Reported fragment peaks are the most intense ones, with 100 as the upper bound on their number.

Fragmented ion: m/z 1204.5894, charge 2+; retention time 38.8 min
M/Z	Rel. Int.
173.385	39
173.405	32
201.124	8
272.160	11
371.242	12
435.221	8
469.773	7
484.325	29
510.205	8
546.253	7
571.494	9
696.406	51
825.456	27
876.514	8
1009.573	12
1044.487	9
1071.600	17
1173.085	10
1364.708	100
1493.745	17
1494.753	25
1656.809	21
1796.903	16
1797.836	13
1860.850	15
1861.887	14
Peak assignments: y3 = 371.242 | y4 = 484.325 | y6 = 696.406 | y7 = 825.456 | y9 = 1009.573 | y12 = 1364.708 | y13 = 1493.745 | y14 = 1656.809 | y16 = 1860.850 | b2 = 201.124 | b3 = 272.160 | b4 = 435.221 | b9 = 1044.487 | y13 iso1 = 1494.753
Candidates, best first:
1. TVAYLGM(+15.99)YEPEEAIEPDLPVR 0.99
Chemical formula: C108H166N24O36S
Mass error: +1.0 ppm
Matched intensity: 65%
Bond coverage: 12 of 20
From protein: N-alpha-acetyl-L-2,4-diaminobutyric acid deacetylase (doeB, A0A0D8FQJ0)
Position in protein: 212-232

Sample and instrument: Sample origin: Ferrimicrobium acidiphilum DSM 19497. Sample details: run type: fraction series; strain: DSM 19497; material: cells; fraction: basic reverse phase fraction 07. Proteolysis was carried out with trypsin. Mass spectrometer Orbitrap Fusion, fragmentation HCD.